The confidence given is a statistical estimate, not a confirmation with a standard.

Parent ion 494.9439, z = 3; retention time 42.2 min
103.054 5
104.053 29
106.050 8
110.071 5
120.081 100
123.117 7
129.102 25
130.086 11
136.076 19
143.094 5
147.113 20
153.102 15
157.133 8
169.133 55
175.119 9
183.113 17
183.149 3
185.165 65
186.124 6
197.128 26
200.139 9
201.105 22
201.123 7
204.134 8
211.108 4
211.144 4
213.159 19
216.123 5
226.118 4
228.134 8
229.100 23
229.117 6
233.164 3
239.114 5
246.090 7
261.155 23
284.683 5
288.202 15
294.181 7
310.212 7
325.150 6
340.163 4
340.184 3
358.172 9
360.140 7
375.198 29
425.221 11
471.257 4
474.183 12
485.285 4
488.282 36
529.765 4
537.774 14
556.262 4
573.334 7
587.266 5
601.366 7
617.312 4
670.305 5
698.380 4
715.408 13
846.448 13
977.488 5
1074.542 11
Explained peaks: 147.113 [y1]; 204.134 [y2]; 261.155 [y3]; 375.198 [y4]; 488.282 [y5]; 601.366 [y6]; 715.408 [y7]; 846.448 [y8]; 977.488 [y9]; 1074.542 [y10]; 537.774 [y10(2+)]; 213.159 [b2]; 310.212 [b3]; 129.102 [y1-H2O]; 130.086 [y1-NH3]; 186.124 [y2-H2O]; 358.172 [y4-NH3]; 471.257 [y5-NH3]; 698.380 [y7-NH3]; 185.165 [a2]; 294.181 [internal PVP]; 360.140 [internal PMM]; 425.221 [internal PVPM]; 474.183 [internal PMMN]; 556.262 [internal PVPMM]; 587.266 [internal PMMNI]; 670.305 [internal PVPMMN]; 104.053 [M immonium]
First choice: VLPVPMMNIINGGK, 80% / VLPVPMMNILNGGK, 20%
Observed mass: 1481.810 Da

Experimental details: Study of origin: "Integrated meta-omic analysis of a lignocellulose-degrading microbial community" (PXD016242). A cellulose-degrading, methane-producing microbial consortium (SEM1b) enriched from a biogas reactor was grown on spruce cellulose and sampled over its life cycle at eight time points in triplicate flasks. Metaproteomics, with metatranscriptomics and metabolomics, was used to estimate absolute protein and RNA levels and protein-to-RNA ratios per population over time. Cells separated from substrate by centrifugation, bead-beating lysis, SDS-PAGE with each lane cut into 16 slices, in-gel trypsin digestion, C18 desalting; nanoLC-MS/MS on Q Exactive, 90 min gradient, data-dependent top-10, label-free quantification. Digested with trypsin. Instrument = Q Exactive; fragmentation = HCD.